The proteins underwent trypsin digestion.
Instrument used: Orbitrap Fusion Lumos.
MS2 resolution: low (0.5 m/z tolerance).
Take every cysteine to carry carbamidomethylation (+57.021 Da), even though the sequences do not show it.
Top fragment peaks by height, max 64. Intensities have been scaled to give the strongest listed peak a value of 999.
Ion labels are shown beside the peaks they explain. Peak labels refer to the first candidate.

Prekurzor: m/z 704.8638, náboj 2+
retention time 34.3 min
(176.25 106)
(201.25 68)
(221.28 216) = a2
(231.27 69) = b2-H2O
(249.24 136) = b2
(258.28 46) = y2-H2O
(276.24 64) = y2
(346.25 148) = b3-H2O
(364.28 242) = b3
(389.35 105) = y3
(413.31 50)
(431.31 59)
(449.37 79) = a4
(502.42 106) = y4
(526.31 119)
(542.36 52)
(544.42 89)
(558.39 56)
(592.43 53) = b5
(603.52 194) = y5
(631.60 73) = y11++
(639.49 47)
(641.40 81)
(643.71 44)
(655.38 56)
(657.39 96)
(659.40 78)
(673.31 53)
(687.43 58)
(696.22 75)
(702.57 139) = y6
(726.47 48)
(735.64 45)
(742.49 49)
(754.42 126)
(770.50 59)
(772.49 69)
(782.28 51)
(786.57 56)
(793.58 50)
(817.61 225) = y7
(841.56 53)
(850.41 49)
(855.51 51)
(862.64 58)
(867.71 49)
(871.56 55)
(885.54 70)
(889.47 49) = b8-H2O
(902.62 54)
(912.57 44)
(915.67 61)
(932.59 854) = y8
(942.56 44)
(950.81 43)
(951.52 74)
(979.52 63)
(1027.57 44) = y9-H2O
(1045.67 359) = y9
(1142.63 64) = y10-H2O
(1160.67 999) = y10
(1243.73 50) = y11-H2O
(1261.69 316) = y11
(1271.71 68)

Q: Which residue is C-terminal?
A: Lysine, written K.

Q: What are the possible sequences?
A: FTDIDDVTLIEK (99%)

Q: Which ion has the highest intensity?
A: At m/z 1160.67 the ion is y10, which denotes the last 10 residues (DIDDVTLIEK), charge 1+.